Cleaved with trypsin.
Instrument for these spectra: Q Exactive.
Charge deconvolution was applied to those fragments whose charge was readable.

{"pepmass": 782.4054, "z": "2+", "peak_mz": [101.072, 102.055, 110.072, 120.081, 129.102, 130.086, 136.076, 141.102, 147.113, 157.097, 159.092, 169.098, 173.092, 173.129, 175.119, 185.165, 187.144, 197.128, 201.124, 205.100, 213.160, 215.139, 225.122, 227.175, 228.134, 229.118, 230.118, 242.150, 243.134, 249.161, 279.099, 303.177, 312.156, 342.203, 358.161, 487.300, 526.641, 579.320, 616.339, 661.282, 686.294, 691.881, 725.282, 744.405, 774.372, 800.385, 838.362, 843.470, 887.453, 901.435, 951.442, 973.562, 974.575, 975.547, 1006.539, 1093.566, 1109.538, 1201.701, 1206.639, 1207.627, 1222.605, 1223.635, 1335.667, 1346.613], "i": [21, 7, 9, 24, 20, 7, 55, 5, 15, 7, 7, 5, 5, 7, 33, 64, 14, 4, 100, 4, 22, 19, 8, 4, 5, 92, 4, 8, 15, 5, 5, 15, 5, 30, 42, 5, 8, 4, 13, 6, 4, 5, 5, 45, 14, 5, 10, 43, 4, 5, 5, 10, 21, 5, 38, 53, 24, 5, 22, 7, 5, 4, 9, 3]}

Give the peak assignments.
175.119: y1, 303.177: y2, 487.300: y4, 616.339: y5, 744.405: y6, 843.470: y7, 1006.539: y8, 1093.566: y9, 1206.639: y10, 229.118: b2, 358.161: b3, 201.124: a2, 215.139: internal IE-CO, 225.122: internal IE-H2O, 228.134: internal VQ, 242.150: internal IQ, 243.134: internal IE, 101.072: Imm-Q, 102.055: Imm-E, 136.076: Imm-Y

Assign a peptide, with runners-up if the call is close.
DIELSYVQEAIQR
ID confidence: 99%

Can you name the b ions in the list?
b2 and b3.

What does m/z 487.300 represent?
mz=487.300; ion=y4; description=the last 4 residues (AIQR), charge 1+

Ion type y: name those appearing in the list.
y1, y2, y4, y5, y6, y7, y8, y9 and y10.

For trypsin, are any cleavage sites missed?
Count: 0.